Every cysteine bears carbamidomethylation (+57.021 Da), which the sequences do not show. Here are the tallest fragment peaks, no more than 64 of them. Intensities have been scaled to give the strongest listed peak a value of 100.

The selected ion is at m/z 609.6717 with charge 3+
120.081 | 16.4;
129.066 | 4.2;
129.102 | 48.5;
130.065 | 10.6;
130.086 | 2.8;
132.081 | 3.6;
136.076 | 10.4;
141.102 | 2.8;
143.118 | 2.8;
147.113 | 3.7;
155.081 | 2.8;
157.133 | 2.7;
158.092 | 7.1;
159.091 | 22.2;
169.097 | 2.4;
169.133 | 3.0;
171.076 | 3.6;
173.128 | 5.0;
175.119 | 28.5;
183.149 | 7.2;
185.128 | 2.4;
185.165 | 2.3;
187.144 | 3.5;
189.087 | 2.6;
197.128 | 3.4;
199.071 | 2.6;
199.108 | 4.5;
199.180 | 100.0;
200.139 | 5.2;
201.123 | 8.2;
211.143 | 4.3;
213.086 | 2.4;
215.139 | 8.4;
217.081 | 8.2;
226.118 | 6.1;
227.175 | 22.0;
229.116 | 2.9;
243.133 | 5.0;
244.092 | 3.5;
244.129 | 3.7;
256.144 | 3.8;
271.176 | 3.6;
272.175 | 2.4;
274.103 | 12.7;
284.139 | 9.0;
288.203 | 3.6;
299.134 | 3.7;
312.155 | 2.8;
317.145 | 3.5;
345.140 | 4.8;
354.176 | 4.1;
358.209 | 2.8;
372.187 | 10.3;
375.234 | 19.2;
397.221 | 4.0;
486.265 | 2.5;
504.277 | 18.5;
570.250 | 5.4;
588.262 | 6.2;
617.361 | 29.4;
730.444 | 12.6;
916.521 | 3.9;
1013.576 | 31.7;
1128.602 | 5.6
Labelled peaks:
  175.119 y1 +R
  288.203 y2 +L
  375.234 y3 +S
  504.277 y4 +E
  617.361 y5 +L
  730.444 y6 +L
  916.521 y7 +W
  1013.576 y8 +P
  1128.602 y9 +D
  227.175 b2 +LI
  158.092 y1-NH3
  271.176 y2-NH3
  358.209 y3-NH3
  486.265 y4-H2O
  244.129 y4-NH3++
  199.180 a2
  129.066 GA internal
  173.128 SL-CO internal
  187.144 IT-CO internal
  189.087 TD-CO internal
  197.128 IT-H2O internal
  199.071 TD-H2O internal
  200.139 AK internal
  201.123 SL internal
  213.086 DP internal
  215.139 IT internal
  217.081 TD internal
  243.133 LE internal
  244.092 DGA internal
  256.144 PW-CO internal
  274.103 TDG internal
  284.139 PW internal
  345.140 TDGA internal
  372.187 DGAK internal
  397.221 PWL internal
  159.091 immonium W
Candidates, best first:
#1 LITDGAKDPWLLESLR	confident, 99%
Formula: C83H135N21O25
Theoretical neutral mass: 1825.9938 Da
Precursor error: -0.3 ppm
Protein: Leucine-binding protein domain-containing protein (BN381_130109, R4YZU0)
Observed mass: 1825.993 Da
Stretches of unproven order: T3-K7

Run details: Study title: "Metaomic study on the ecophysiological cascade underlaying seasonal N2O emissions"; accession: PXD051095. Recorded for this sample: organism: wastewater treatment plant microbial community; extract: total protein, tryptic peptides. Protein cleavage by trypsin. Setup: Q Exactive Plus, HCD.